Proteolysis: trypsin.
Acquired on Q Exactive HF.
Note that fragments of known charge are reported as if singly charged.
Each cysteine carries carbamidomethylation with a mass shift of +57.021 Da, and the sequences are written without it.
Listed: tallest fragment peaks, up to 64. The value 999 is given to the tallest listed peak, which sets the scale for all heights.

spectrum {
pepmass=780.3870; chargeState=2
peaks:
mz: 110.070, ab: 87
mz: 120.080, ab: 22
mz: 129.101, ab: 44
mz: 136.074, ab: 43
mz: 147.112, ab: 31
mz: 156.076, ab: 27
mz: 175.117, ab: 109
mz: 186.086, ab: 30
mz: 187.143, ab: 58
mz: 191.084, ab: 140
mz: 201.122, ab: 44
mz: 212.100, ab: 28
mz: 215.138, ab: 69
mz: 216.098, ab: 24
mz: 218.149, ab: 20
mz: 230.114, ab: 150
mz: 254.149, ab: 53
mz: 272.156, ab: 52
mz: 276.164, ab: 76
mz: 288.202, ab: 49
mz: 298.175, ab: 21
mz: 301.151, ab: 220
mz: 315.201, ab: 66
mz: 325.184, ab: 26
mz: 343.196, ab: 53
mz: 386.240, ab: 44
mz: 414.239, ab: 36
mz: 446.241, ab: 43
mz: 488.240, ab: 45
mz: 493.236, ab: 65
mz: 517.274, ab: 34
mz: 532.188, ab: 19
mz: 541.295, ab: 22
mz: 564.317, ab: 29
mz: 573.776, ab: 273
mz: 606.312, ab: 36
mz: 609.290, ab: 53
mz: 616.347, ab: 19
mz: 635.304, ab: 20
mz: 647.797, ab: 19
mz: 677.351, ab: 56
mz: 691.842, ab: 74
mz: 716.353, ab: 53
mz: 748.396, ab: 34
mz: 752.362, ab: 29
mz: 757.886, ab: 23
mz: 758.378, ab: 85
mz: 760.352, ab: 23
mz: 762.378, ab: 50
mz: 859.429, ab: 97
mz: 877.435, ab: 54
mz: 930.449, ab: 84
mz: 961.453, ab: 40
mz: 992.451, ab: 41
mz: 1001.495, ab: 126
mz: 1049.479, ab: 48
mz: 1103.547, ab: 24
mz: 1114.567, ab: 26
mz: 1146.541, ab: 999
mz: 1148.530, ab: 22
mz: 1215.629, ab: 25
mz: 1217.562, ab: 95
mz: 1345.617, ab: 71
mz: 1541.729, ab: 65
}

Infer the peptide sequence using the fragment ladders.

The neutral mass calculated from the precursor m/z 780.3870 and charge 2+ is 1558.759 Da.

The y-ion series, read from the C-terminus, with a start of 19.018 (water plus a proton):
y1 175.117: +156.099 = R
y 493.236: +318.119 = an unread stretch
y 606.312: +113.076 = L/I
y 677.351: +71.039 = A
y 748.396: +71.045 = A
y 877.435: +129.039 = E
y 992.451: +115.016 = D
y 1049.479: +57.028 = G
y 1146.541: +97.062 = P
y 1217.562: +71.021 = A
y 1345.617: +128.055 = a gap that could be Q, or A + G
From the end of the y ladder to the whole peptide (MH+): 214.15 = a gap that could be L/I + T

b series (read from the N-terminus; start 1.007, a proton):
b2 215.138: +214.131 = a gap that could be L/I + T
b3 272.156: +57.018 = G
b4 343.196: +71.040 = A
b5 414.239: +71.043 = A

What the steps support is [214.131 Da]GAAPGDEAAL[318.119 Da]R; they leave the rest open. L = Leu or Ile.

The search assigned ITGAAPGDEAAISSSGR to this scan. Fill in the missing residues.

- IT: calculated 214.132, observed 214.131
- SSSG: calculated 318.118, observed 318.119
Its calculated mass is 1558.759 Da, and the precursor gives 1558.759.

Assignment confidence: 0.99
What each peak is: 175.117: y1 | 493.236: y5 | 606.312: y6 | 677.351: y7 | 748.396: y8 | 877.435: y9 | 992.451: y10 | 1049.479: y11 | 1146.541: y12 | 573.776: y12++ | 1217.562: y13 | 609.290: y13++ | 1345.617: y15 | 215.138: b2 | 272.156: b3 | 343.196: b4 | 414.239: b5 | 859.429: y9-H2O | 254.149: b3-H2O | 325.184: b4-H2O | 187.143: a2 | 315.201: a4 | 386.240: a5 | 201.122: int. IS | 212.100: int. TGA-H2O | 230.114: int. TGA | 301.151: int. TGAA